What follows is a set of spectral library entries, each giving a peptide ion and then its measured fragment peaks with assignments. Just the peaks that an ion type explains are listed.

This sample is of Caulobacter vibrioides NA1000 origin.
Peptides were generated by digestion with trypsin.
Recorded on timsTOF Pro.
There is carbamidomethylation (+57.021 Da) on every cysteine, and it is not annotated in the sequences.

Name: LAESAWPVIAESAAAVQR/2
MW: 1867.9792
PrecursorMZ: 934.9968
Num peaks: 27
258.122 3 internal AW
286.148 2 y2-NH3
314.174 3 b3
345.154 9 internal SAW
359.154 5 internal AESA
401.203 3 b4
402.246 3 y3
444.247 9 a5
454.228 21 b5-H2O
472.241 32 b5
473.282 5 y4
474.197 3 internal ESAW
544.319 5 y5
615.357 6 y6
630.322 23 a6
640.311 15 b6-H2O
658.319 44 b6
702.392 9 y7
755.375 12 b7
831.432 16 y8
854.443 6 b8
902.472 34 y9
967.526 2 b9
1015.550 16 y10
1114.625 9 y11
1211.674 100 y12
1397.757 31 y13
Est. probability: 99%

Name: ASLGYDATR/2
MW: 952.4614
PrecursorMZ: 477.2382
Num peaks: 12
259.136 2 y2-NH3
276.166 2 y2
329.183 2 b4
347.208 8 y3
462.232 20 y4
607.266 3 b6
625.296 39 y5
665.288 2 y6-NH3
682.314 100 y6
795.400 38 y7
864.421 2 y8-H2O
882.436 2 y8
Est. probability: 99%

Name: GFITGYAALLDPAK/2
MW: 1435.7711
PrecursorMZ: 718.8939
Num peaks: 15
315.202 42 y3
318.182 19 b3
363.168 26 internal GYAA
413.239 7 internal ALLD
419.232 34 b4
430.232 35 y4
481.272 7 y9^2+
543.314 14 y5
656.399 23 y6
709.888 9 prec-H2O^2+
727.436 100 y7
798.472 66 y8
961.531 33 y9
1018.560 51 y10
1119.607 93 y11
Est. probability: 99%

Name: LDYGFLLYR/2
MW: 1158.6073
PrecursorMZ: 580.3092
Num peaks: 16
229.120 4 b2
336.120 9 internal DYG
338.185 9 y2
434.236 8 y3-NH3
451.264 22 y3
466.258 5 y7^2+
466.761 5 y7^2+ isotope
481.244 6 internal YGFL
514.763 3 y8-H2O^2+
564.350 49 y4
596.273 4 b5
711.417 46 y5
768.439 100 y6
914.486 4 y7-NH3
931.504 86 y7
1046.532 18 y8
Est. probability: 99%

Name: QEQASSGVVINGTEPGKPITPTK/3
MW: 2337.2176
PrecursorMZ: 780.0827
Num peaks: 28
283.176 3 internal PGK
345.213 14 y3
369.139 38 b3-NH3
386.168 6 b3
402.160 5 internal NGTE
439.194 4 b4-H2O
440.176 22 b4-NH3
446.259 9 y4
457.204 11 b4
525.298 5 y10-H2O^2+
527.211 24 b5-NH3
576.326 3 y11-NH3^2+
656.401 13 y6
670.366 7 y13^2+
776.443 7 y15^2+
784.486 5 y7
787.364 5 b8
868.411 8 b9-H2O
938.568 22 y9
1067.622 5 y10
1452.805 27 y14
1650.942 14 y16
1707.969 49 y17
1795.004 30 y18
1882.025 86 y19
1953.063 47 y20
2081.124 32 y21
2338.230 100 prec
Est. probability: 99%